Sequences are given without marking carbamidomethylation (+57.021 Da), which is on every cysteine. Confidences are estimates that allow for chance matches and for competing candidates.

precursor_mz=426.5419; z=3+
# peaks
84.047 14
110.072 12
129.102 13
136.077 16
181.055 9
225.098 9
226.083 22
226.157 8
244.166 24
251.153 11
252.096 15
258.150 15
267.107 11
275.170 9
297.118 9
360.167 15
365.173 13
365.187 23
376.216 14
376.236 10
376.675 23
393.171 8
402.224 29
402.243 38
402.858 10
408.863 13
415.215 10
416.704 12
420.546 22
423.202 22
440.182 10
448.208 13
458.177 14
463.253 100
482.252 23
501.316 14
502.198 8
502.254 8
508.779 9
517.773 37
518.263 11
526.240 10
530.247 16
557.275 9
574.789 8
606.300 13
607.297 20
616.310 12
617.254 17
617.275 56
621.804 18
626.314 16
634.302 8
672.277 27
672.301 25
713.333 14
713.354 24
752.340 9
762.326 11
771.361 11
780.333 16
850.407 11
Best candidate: ENALHSYSTQK (0.99)
Chemical formula: C54H84N16O20 | Monoisotopic mass: 1276.6048 Da | Precursor mass error: -0.7 ppm | Backbone bonds with an ion: 9 of 10 | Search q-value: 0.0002 | Source protein: TRIO and F-actin-binding protein (TRIOBP, Q9H2D6) | Taxon: Homo sapiens | Observed mass: 1276.604 Da | Residues whose order the peaks leave open: Q10-K11
Peak labels: 110.07 imm H, 129.10 y1-H2O, 136.08 imm Y, 226.08 b2-H2O, 258.15 y2-NH3, 275.17 y2, 297.12 b3-H2O, 376.22 y3, 416.70 y7-H2O 2+, 420.55 precursor-H2O 3+, 463.25 y4, 482.25 y8 2+, 517.77 y9 2+, 574.79 y10 2+, 626.31 y5, 634.30 b6-H2O, 713.35 y6, 850.41 y7

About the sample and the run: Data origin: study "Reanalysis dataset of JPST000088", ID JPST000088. Taxonomy: Homo sapiens. Digestion protease: trypsin. What were the spectra measured on? TripleTOF 5600.